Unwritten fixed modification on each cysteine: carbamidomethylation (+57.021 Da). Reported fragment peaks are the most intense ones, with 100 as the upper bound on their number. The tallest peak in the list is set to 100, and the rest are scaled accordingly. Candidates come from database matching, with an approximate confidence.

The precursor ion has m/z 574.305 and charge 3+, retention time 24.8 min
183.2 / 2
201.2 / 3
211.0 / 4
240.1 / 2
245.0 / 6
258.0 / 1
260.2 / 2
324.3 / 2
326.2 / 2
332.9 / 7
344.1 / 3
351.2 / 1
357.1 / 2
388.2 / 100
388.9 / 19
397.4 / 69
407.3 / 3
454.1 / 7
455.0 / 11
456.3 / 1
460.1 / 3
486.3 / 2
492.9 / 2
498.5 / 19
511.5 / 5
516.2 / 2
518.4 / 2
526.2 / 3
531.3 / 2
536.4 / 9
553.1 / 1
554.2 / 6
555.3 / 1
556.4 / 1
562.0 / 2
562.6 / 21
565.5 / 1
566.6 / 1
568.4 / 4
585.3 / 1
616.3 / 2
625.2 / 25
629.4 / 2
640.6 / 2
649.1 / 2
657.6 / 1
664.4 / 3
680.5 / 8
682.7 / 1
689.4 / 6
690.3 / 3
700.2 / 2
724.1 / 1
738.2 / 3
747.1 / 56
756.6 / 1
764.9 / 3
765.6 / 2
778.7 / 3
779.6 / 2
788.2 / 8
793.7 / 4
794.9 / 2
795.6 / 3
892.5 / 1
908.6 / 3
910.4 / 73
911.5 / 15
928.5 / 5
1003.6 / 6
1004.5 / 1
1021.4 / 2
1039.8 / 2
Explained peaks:
mz,ion
536.4,y4
664.4,y5 +K
332.9,y5²⁺
397.4,y6²⁺ +E
908.6,y7 +D
455.0,y7²⁺
511.5,y8²⁺ +I
625.2,y10²⁺ +VK
689.4,y11²⁺ +E
747.1,y12²⁺ +D
498.5,y12³⁺
344.1,b3 +EVD
928.5,b8
1003.6,y8-H2O
326.2,b3-H2O
201.2,a2
1004.5,y8-H2O isotope
Peptide candidates:
1. EVDEVKIDEKEFIK - 99%
Chemical formula: C77H125N17O27; Cleavages seen: 8 of 13; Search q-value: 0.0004; Protein match: Iron-containing alcohol dehydrogenase (FXB42_01820, A0A5D0WWM4); Species: Acetobacterium wieringae; Measured neutral mass: 1719.893 Da

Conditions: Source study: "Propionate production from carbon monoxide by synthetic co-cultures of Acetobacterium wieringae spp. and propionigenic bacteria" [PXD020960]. The study's record names Acetobacterium wieringae and Anaerotignum neopropionicum DSM 3847. Sample conditions: strain: Acetobacterium wieringae strain JM + Anaerotignum neopropionicum DSM 3847; material: cell pellet; treatment: carbon monoxide with 20 mM acetate; medium: basal medium with 1 mM formate, 0.1 g/L yeast extract, 20 mM acetate, CO/N2/CO2 (50:30:20) headspace; time: day 4; extract: SDS lysate, in-gel trypsin digest; fraction: gel slice 2. Enzyme used for proteolysis: trypsin. Instrument = LTQ Orbitrap; fragmentation = CID. Fragment tolerance: 0.5 m/z.